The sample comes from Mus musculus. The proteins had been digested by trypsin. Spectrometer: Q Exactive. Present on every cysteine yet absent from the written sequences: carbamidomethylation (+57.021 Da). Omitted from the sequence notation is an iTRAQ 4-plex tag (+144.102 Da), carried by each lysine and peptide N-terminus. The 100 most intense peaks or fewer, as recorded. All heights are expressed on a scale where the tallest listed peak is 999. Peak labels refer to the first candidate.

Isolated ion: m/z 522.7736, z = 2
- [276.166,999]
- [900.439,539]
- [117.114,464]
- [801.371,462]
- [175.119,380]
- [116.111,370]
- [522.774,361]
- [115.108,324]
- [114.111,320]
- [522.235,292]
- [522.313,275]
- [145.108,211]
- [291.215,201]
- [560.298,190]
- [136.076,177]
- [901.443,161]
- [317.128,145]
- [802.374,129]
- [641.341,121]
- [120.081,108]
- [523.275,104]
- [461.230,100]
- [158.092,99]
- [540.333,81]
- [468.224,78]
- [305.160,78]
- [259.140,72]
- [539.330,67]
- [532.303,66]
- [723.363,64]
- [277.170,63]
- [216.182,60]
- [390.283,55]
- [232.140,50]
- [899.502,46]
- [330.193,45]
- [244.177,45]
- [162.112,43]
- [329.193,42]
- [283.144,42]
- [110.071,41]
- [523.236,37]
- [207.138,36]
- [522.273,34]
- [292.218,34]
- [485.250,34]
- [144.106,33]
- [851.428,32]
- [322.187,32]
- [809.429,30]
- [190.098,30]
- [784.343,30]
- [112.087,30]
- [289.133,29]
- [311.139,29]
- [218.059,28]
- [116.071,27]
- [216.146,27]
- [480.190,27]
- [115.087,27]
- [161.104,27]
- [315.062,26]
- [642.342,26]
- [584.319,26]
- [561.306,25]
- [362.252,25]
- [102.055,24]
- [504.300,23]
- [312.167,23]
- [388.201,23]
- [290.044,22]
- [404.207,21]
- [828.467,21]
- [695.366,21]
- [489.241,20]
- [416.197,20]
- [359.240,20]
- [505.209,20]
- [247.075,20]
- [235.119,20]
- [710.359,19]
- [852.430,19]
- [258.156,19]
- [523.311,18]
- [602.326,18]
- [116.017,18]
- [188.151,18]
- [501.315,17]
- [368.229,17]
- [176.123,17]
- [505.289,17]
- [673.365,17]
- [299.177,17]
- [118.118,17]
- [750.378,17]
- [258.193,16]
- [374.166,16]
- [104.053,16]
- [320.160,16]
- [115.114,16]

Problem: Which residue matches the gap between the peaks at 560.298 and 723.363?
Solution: The interval measures 163.065 and matches tyrosine (Y), residue mass 163.063.

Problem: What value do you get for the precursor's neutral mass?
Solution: 1043.533 Da, calculated as (m/z − 1.00728) × 2.

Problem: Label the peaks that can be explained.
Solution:
- 175.119: y(1) +R
- 322.187: y(2) +F
- 485.250: y(3) +Y
- 584.319: y(4) +V
- 641.341: y(5) +G
- 801.371: y(6) +C
- 244.177: b(1) +V
- 404.207: b(2) +C
- 461.230: b(3) +G
- 560.298: b(4) +V
- 723.363: b(5) +Y
- 158.092: y(1)-NH3
- 305.160: y(2)-NH3
- 468.224: y(3)-NH3
- 784.343: y(6)-NH3
- 216.182: a(1)
- 532.303: a(4)
- 695.366: a(5)
- 522.774: precursor++
- 317.128: internal CGV
- 320.160: internal GVY
- 480.190: internal CGVY
- 112.087: R-NH3 immonium
- 120.081: F immonium
- 136.076: Y immonium
- 145.108: intact tag
- 114.111: tag reporter
- 115.108: tag reporter
- 115.114: tag reporter
- 116.111: tag reporter
- 117.114: tag reporter
- 118.118: tag reporter 13C
- 176.123: y(1) 13C
- 523.275: precursor++ 13C
- 561.306: b(4) 13C
- 642.342: y(5) 13C
- 802.374: y(6) 13C

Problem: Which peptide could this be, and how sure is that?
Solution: VCGVYFR
Est. probability: 99%

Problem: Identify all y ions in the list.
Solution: y1, y2, y3, y4, y5 and y6.

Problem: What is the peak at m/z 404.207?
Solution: The signal at m/z 404.207 corresponds to b(2), namely the first 2 residues (VC), charge 1+.

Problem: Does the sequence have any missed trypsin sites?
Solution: No, none.